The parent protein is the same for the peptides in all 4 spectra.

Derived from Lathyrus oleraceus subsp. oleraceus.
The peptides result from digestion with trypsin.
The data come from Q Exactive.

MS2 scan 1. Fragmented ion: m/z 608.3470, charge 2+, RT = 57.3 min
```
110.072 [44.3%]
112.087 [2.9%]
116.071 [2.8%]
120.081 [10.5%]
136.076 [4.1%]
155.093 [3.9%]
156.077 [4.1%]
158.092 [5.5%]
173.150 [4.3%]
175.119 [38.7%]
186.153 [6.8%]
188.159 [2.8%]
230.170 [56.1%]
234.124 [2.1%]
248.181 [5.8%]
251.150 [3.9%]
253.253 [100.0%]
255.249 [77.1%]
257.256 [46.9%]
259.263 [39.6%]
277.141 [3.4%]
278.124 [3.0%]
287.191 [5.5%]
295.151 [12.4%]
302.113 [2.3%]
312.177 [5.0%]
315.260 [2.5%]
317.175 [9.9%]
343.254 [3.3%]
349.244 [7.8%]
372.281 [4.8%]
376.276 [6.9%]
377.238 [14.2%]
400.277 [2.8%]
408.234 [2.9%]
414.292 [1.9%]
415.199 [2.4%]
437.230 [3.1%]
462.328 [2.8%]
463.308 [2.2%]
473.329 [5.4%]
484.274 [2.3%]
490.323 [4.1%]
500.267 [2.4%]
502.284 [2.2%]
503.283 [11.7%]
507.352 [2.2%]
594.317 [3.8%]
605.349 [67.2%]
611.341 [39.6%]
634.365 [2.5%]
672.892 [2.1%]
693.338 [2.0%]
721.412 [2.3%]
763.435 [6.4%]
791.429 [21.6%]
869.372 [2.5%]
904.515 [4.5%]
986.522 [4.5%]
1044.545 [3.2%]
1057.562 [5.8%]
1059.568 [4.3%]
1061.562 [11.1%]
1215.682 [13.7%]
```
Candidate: [+229.1629]-FIDWLHR
Reliability: 99%
Other candidates: n/a
Explained peaks: 175.119 y1 | 312.177 y2 | 611.341 y4 | 377.238 b1 | 490.323 b2 | 605.349 b3 | 791.429 b4 | 904.515 b5 | 158.092 y1-NH3 | 295.151 y2-NH3 | 408.234 y3-NH3 | 594.317 y4-NH3 | 349.244 a1 | 462.328 a2 | 763.435 a4 | 1215.682 precursor | 415.199 IDW internal | 437.230 WLH internal | 110.072 H immonium | 112.087 R-NH3 immonium | 120.081 F immonium | 230.170 tag ion

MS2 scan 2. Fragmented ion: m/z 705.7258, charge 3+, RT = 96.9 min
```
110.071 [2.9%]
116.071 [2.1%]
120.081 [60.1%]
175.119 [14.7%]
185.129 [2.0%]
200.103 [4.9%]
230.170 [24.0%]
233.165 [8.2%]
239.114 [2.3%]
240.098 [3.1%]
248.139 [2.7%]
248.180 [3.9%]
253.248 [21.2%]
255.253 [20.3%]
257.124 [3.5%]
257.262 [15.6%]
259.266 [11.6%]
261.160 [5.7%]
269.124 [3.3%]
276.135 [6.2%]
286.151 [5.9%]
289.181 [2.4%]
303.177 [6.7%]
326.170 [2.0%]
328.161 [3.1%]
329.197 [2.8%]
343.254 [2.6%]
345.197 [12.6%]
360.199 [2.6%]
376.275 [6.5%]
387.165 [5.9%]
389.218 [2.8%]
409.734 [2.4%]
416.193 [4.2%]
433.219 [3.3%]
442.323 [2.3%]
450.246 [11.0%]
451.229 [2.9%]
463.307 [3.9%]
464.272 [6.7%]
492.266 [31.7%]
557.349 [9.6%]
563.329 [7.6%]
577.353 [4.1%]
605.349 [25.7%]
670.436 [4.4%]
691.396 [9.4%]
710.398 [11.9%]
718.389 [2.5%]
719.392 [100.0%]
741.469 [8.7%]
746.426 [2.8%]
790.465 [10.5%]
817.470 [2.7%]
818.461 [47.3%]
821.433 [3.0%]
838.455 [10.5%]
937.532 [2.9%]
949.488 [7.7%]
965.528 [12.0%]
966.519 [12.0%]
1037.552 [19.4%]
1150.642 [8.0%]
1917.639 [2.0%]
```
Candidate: [+229.1629]-DFINVFIAQQFLFQR
Reliability: 99%
Other candidates: n/a
Explained peaks: 175.119 y1 | 303.177 y2 | 450.246 y3 | 563.329 y4 | 710.398 y5 | 838.455 y6 | 966.519 y7 | 1037.552 y8 | 1150.642 y9 | 345.197 b1 | 492.266 b2 | 605.349 b3 | 719.392 b4 | 818.461 b5 | 965.528 b6 | 286.151 y2-NH3 | 433.219 y3-NH3 | 821.433 y6-NH3 | 949.488 y7-NH3 | 464.272 a2 | 577.353 a3 | 691.396 a4 | 790.465 a5 | 937.532 a6 | 185.129 IA internal | 200.103 AQ internal | 233.165 FI-CO internal | 248.139 QF-CO internal | 257.124 QQ internal | 261.160 FI internal | 276.135 QF internal | 328.161 AQQ internal | 389.218 QFL internal | 120.081 F immonium | 230.170 tag ion

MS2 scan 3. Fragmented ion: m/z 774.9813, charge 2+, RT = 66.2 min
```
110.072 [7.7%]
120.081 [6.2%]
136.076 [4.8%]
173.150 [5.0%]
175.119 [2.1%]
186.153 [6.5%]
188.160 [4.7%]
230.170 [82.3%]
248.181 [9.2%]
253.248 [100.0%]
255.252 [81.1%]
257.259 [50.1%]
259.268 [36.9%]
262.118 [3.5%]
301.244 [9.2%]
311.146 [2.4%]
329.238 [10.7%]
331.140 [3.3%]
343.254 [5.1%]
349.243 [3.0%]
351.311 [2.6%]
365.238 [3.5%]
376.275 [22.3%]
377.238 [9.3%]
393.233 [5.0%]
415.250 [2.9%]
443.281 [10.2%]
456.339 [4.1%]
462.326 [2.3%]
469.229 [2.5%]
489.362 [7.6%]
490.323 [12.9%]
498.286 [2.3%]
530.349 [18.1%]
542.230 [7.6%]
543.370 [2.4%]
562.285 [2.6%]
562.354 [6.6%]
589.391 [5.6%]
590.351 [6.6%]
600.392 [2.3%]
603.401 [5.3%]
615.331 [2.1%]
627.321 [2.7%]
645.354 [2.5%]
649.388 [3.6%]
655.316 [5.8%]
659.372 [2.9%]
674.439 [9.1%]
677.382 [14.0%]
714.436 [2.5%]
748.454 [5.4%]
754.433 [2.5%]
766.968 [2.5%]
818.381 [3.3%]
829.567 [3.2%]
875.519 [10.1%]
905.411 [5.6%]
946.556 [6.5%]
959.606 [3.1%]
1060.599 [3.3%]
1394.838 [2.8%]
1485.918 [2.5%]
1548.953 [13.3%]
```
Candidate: [+229.1629]-VNFSVVANLK[+229.1629]
Reliability: 99%
Other candidates: n/a
Explained peaks: 376.275 y1 | 489.362 y2 | 603.401 y3 | 674.439 y4 | 959.606 y7 | 329.238 b1 | 443.281 b2 | 590.351 b3 | 677.382 b4 | 875.519 b6 | 946.556 b7 | 1060.599 b8 | 659.372 b4-H2O | 301.244 a1 | 562.354 a3 | 649.388 a4 | 1548.953 precursor | 120.081 F immonium | 230.170 tag ion

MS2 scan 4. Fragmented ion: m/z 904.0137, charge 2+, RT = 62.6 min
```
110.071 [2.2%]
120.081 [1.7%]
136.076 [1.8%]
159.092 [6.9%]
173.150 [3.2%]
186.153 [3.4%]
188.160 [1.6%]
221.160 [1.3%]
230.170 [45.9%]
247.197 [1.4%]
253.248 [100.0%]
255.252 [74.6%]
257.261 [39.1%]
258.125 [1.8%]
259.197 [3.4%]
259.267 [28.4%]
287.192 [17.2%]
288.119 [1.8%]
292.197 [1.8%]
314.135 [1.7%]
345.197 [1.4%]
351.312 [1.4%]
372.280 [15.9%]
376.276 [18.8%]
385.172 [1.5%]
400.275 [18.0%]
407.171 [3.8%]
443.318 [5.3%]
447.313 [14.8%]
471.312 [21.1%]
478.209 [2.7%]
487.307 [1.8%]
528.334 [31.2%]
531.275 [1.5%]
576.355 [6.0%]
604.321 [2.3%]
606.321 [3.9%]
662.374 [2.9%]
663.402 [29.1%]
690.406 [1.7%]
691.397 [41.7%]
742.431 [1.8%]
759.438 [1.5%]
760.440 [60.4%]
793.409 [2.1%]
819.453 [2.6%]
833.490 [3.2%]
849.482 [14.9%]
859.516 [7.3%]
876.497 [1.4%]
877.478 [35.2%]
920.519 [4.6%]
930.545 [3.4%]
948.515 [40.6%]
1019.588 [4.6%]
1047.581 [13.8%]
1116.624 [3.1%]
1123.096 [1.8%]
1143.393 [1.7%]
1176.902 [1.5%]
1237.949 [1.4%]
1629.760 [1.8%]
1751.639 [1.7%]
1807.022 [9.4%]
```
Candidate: [+229.1629]-GLAGYWAVPSEAK[+229.1629]
Reliability: 99%
Other candidates: n/a
Explained peaks: 376.276 y1 | 447.313 y2 | 576.355 y3 | 760.440 y5 | 859.516 y6 | 930.545 y7 | 1116.624 y8 | 287.192 b1 | 400.275 b2 | 471.312 b3 | 528.334 b4 | 691.397 b5 | 877.478 b6 | 948.515 b7 | 1047.581 b8 | 742.431 y5-H2O | 259.197 a1 | 372.280 a2 | 443.318 a3 | 663.402 a5 | 849.482 a6 | 920.519 a7 | 1019.588 a8 | 1807.022 precursor | 258.125 WA internal | 288.119 SEA internal | 314.135 PSE internal | 385.172 PSEA internal | 407.171 GYW internal | 478.209 AGYW internal | 136.076 Y immonium | 159.092 W immonium | 230.170 tag ion

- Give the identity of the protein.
  4-alpha-glucanotransferase (KIW84_052095, A0A9D5ABI3, Pisum sativum).

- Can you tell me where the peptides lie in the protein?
  FIDWLHR (101-107), VNFSVVANLK (170-179), DFINVFIAQQFLFQR (256-270), GLAGYWAVPSEAK (373-385).

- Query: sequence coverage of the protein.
  Out of 572 residues, 45; that is 8%.